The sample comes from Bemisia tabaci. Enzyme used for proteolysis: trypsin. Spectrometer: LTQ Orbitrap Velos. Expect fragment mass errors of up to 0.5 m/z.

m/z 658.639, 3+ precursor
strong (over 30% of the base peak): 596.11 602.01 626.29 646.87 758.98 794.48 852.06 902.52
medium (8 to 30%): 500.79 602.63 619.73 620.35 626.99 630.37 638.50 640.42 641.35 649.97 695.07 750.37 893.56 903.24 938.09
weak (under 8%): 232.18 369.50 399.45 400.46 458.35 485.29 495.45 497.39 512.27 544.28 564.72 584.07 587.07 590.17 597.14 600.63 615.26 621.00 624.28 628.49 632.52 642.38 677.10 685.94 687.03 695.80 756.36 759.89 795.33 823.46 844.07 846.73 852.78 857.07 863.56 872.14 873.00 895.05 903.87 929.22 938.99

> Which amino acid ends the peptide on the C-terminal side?
The residue is lysine (K).

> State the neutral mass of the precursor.
1972.895 Da, where the mass equals 3 times (m/z − 1.00728).

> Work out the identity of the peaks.
497.39 -> y4; 756.36 -> y7; 500.79 -> y9++; 630.37 -> y12++; 758.98 -> y14++; 794.48 -> y15++; 852.06 -> y16++; 902.52 -> y17++; 602.01 -> y17+++; 938.09 -> y18++; 458.35 -> b5; 893.56 -> y17-H2O++; 695.07 -> y13++ or b14-H2O++

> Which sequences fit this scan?
VATDAQESGDEDSTAPRPK
Chance of being right: 99%
Other contenders: n/a

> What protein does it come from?
Uncharacterized protein (BEMITA_LOCUS654, A0A9N9ZWQ0), residues 233 to 251.